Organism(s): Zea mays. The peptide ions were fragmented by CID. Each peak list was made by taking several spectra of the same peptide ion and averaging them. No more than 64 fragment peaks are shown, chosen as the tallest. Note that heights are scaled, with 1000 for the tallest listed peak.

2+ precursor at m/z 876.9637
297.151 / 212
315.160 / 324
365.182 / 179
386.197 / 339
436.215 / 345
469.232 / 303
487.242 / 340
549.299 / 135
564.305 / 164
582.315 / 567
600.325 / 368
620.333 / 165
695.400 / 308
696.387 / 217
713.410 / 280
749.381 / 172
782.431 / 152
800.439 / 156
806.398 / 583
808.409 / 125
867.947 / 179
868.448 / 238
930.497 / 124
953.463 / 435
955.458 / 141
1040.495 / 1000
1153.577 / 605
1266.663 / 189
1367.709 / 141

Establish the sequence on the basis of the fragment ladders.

Since the precursor at m/z 876.9637 has charge 2+, its neutral mass is 1751.913 Da.

The y ions, taken from the C-terminus, build up from water plus a proton (19.018):
y? 365.182: +346.164 = an unresolved gap
y? 436.215: +71.033 = A
y? 549.299: +113.084 = L/I
y? 620.333: +71.034 = A
y? 749.381: +129.048 = E
y? 806.398: +57.017 = G
y? 953.463: +147.065 = F
y? 1040.495: +87.032 = S
y? 1153.577: +113.082 = L/I
y? 1266.663: +113.086 = L/I
y? 1367.709: +101.046 = T
From the last y ion up to MH+: 385.21 = an unresolved gap

Beginning at a proton (1.007), read the b ions from the N-terminus:
b? 315.160: +314.153 = a mass that would fit Q + W
b? 386.197: +71.037 = A
b? 487.242: +101.045 = T
b? 600.325: +113.083 = L/I
b? 713.410: +113.085 = L/I
b? 800.439: +87.029 = S

These steps get as far as [gap 314.153]ATLLSFGEALA[gap 346.164], leaving the gaps open. Each L may be isoleucine.

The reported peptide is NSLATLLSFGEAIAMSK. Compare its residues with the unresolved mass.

NSL weighs 314.159, for the gap of 314.153.
MSK weighs 346.167, for the gap of 346.164.
Whole peptide: calculated 1751.913 Da, measured 1751.913.

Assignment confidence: 0.99
Explained peaks: 1040.495 [y10]; 1153.577 [y11]; 806.398 [y8]; 582.315 [b6-18]; 953.463 [y9]; 600.325 [b6]; 436.215 [y4]; 487.242 [b5]; 386.197 [b4]; 315.160 [b3]; 695.400 [b7-18]; 469.232 [b5-18]; 713.410 [b7]; 868.448 [prec-17(2+)]; 696.387 [b7-17]; 297.151 [b3-18]; 1266.663 [y12]; 867.947 [prec-18(2+)]; 365.182 [y3]; 749.381 [y7]; 620.333 [y6]; 800.439 [b8]; 782.431 [b8-18]; 1367.709 [y13]; 549.299 [y5]; 930.497 [b9-17]